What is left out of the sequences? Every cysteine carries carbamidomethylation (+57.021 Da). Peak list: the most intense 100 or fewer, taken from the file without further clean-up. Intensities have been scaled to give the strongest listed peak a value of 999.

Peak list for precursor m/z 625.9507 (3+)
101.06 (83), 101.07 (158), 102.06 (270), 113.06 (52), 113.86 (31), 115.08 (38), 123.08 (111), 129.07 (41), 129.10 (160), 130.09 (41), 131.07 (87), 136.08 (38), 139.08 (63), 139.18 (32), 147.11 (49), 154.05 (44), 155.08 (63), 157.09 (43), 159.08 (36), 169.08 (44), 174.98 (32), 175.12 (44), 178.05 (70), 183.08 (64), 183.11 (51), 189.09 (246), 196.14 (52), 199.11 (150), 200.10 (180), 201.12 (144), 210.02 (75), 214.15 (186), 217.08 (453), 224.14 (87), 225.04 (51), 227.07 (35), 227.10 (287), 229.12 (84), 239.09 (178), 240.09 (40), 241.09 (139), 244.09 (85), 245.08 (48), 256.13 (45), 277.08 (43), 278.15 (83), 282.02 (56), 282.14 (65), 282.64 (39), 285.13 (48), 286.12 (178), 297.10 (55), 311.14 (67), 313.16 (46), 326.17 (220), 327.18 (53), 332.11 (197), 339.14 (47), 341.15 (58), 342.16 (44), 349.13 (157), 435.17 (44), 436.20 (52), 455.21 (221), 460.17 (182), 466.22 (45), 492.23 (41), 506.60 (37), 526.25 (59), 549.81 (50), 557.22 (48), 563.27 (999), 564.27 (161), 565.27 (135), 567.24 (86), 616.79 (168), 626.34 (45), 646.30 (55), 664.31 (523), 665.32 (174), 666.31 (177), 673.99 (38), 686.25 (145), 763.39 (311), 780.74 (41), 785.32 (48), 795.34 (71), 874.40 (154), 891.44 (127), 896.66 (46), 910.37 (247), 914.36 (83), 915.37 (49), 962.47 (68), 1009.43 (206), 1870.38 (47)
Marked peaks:
| m/z | ion |
|---|---|
| 147.11 | y1 +K |
| 278.15 | y2 +M |
| 466.22 | y4 +GM |
| 563.27 | y5 +P |
| 282.14 | y5++ |
| 664.31 | y6 +T |
| 763.39 | y7 +V |
| 891.44 | y8 +Q |
| 962.47 | y9 +A |
| 217.08 | b2 +SE |
| 332.11 | b3 +D |
| 460.17 | b4 +Q |
| 557.22 | b5 +P |
| 686.25 | b6 +E |
| 785.32 | b7 +V |
| 914.36 | b8 +E |
| 129.10 | y1-H2O |
| 130.09 | y1-NH3 |
| 646.30 | y6-H2O |
| 874.40 | y8-NH3 |
| 189.09 | a2 |
| 256.13 | int(TPG) |
| 286.12 | int(PGM) |
| 326.17 | int(PEV) |
| 455.21 | int(PEVE) |
| 526.25 | int(PEVEA) |
| 101.07 | immonium Q |
| 102.06 | immonium E |
| 564.27 | y5 isotope |
| 665.32 | y6 isotope |
Leading candidate: SEDQPEVEAQVTPGMMK, probability 99%
Elemental formula: C77H126N20O30S2 | Calculated monoisotopic mass: 1874.8390 Da | Mass error: -4.7 ppm | Explained intensity: 52% | From protein: Thioredoxin domain-containing protein 3 (NME8, Q8N427) | Observed mass: 1874.830 Da | Residues the ladder does not order: S1-E2, G14-M15

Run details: The sample comes from Homo sapiens. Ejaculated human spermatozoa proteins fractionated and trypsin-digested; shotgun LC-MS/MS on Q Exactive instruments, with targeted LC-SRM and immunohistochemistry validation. Sample conditions: material: ejaculated spermatozoa. The digesting enzyme was trypsin. The data were collected using HCD fragmentation.